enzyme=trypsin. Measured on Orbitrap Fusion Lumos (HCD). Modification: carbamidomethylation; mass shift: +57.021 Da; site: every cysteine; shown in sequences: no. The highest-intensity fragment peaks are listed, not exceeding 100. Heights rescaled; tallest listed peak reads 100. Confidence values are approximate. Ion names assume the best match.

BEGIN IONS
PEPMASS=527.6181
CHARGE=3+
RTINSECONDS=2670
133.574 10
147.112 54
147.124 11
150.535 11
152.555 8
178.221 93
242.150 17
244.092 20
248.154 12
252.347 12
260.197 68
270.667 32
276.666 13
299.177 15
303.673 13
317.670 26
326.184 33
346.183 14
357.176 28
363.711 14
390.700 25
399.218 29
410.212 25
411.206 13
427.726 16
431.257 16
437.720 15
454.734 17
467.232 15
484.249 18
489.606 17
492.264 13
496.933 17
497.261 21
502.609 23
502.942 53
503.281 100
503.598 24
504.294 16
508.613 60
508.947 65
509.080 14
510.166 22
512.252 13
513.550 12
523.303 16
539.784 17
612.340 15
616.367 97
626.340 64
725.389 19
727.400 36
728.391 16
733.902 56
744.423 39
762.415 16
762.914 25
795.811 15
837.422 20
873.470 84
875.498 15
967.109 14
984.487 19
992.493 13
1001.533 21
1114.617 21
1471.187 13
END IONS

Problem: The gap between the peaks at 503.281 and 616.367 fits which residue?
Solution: The residue mass of leucine or isoleucine (L/I) is 113.084, which matches the gap of 113.086.

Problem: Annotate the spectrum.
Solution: 147.112 is y1+, 260.197 is y2+, 503.281 is y4+, 616.367 is y5+, 744.423 is y6+, 873.470 is y7+, 1001.533 is y8+, 1114.617 is y9+, 626.340 is y10++, 467.232 is b3+, 837.422 is b6+, 539.784 is b8++, 727.400 is y6-NH3+, 363.711 is y6-H2O++, 984.487 is y8-NH3+, 492.264 is y8-H2O++, 346.183 is b5-NH3++, 410.212 is b6-H2O++, 357.176 is int LNE

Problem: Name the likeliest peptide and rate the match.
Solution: SK[GG]HLQEQLNELK [near certain, 99%]